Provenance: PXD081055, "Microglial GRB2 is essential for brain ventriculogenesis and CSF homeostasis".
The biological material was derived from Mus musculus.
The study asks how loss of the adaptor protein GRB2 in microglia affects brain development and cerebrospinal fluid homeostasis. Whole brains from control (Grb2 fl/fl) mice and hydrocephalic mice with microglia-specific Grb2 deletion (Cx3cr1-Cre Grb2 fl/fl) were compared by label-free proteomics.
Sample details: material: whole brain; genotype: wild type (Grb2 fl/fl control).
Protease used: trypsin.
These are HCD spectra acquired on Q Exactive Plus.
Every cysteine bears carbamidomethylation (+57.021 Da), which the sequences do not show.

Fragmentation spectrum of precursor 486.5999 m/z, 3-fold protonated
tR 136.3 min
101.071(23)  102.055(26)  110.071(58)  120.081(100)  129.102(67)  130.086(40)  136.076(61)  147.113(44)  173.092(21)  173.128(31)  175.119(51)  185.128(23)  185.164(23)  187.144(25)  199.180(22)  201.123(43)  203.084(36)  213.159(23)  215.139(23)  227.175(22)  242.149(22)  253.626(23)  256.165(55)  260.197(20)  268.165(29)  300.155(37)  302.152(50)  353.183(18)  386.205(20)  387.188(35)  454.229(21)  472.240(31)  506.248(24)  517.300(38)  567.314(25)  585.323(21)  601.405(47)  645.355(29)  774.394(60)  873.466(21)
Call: ATLADIVEQLQEK
Probability correct: 0.99
Modified residues: none; Formula: C63H108N16O23; Monoisotopic mass: 1456.7773 Da; Matched intensity: 42%; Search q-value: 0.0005; Organism: Mus musculus; Order not shown by the fragments: A1-T2, L3-D5, L10-E12
Peak identities:
101.071(23) [imm(Q)]  102.055(26) [imm(E)]  110.071(58) [unassigned]  120.081(100) [unassigned]  129.102(67) [y1-H2O]  130.086(40) [y1-NH3]  136.076(61) [unassigned]  147.113(44) [y1]  173.092(21) [b2]  173.128(31) [unassigned]  175.119(51) [unassigned]  185.128(23) [unassigned]  185.164(23) [unassigned]  187.144(25) [unassigned]  199.180(22) [unassigned]  201.123(43) [unassigned]  203.084(36) [unassigned]  213.159(23) [unassigned]  215.139(23) [unassigned]  227.175(22) [unassigned]  242.149(22) [unassigned]  253.626(23) [unassigned]  256.165(55) [unassigned]  260.197(20) [unassigned]  268.165(29) [b3-H2O]  300.155(37) [int. LAD]  302.152(50) [unassigned]  353.183(18) [unassigned]  386.205(20) [y3-H2O]  387.188(35) [y3-NH3]  454.229(21) [b5-H2O]  472.240(31) [b5]  506.248(24) [unassigned]  517.300(38) [y4]  567.314(25) [b6-H2O]  585.323(21) [b6]  601.405(47) [unassigned]  645.355(29) [y5]  774.394(60) [y6]  873.466(21) [y7]